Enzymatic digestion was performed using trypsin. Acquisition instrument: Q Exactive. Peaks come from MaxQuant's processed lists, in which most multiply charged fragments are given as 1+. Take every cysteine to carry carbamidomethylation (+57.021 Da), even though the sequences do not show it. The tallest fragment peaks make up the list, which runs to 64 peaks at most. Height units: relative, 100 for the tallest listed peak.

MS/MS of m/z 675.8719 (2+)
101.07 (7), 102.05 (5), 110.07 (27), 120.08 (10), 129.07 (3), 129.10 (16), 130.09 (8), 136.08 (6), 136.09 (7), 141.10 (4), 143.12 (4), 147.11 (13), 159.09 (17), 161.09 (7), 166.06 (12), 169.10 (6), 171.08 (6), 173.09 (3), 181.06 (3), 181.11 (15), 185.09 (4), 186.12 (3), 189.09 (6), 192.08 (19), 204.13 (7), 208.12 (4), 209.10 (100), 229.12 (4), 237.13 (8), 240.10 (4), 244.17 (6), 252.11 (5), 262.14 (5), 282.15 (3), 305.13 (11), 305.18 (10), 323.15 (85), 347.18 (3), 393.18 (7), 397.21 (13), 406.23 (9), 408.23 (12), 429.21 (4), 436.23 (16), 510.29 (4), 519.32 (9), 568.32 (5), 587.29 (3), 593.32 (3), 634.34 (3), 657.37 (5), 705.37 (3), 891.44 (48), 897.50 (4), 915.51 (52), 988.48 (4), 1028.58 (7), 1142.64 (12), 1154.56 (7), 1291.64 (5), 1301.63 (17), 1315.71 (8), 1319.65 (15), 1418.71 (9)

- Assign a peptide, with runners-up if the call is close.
  AHNIPALDLTTGK (prob. 99%)

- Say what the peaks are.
  209.10: b2, 323.15: b3, 915.51: y9, 110.07: immonium H, 129.10: y1-H2O, 436.23: b4, 181.11: a2, 147.11: y1, 397.21: internal PALD, 1142.64: y11, 408.23: a4, 305.13: b3-H2O, 305.18: y3, 519.32: y5, 406.23: y4, 130.09: y1-NH3, 204.13: y2, 169.10: internal PA, 252.11: internal HN, 510.29: internal PALDL, 229.12: internal LD, 141.10: internal PA-CO, 897.50: y9-H2O, 186.12: y2-H2O, 587.29: b6-NH3, 634.34: y6

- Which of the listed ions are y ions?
  y1, y2, y3, y4, y5, y6, y9 and y11.

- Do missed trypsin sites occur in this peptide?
  Zero.